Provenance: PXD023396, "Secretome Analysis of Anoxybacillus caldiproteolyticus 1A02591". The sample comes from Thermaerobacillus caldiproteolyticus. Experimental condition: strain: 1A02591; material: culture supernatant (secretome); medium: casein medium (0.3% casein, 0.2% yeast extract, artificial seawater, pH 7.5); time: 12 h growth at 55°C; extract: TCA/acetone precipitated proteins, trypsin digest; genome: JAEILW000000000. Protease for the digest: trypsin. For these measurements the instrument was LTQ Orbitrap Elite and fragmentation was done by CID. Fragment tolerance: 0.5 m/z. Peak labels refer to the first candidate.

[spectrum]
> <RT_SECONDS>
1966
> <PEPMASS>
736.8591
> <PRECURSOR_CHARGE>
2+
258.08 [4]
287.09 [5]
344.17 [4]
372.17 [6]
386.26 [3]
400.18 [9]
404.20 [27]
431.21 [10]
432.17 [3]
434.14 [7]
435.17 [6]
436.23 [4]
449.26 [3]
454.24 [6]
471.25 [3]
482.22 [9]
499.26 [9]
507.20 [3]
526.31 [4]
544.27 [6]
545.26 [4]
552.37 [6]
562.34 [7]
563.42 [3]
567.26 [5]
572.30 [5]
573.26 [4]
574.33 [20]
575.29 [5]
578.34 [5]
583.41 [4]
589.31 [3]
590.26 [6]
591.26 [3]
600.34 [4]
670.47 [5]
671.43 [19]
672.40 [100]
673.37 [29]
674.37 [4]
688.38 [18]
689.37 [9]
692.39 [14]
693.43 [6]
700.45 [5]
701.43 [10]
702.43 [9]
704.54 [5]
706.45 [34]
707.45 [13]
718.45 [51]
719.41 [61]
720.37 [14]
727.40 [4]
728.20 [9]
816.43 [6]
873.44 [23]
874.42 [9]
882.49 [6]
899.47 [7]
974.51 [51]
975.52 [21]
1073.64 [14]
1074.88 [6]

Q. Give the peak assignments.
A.
574.33	y(5)
688.38	y(6)
816.43	y(7)
873.44	y(8)
974.51	y(9)
1073.64	y(10)
287.09	b(3)
400.18	b(4)
499.26	b(5)
600.34	b(6)
899.47	b(9)
671.43	y(6)-NH3
482.22	b(5)-NH3
583.41	b(6)-NH3
882.49	b(9)-NH3
372.17	a(4)
471.25	a(5)
572.30	a(6)
728.20	p-H2O++
575.29	y(5) isotope
689.37	y(6) isotope
874.42	y(8) isotope
975.52	y(9) isotope

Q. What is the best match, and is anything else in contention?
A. DGNLVTGQNPQSSR
Probability correct: 0.99

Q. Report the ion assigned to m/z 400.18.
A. The peak at m/z 400.18 comes from b(4), that is, the first 4 residues (DGNL), charge 1+.

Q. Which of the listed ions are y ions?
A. y5, y6, y7, y8, y9 and y10.

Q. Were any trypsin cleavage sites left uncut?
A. Count: 0.

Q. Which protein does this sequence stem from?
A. Putative intracellular protease/amidase (HNR31_000496, A0A7W0BZ44), residues 196 to 209.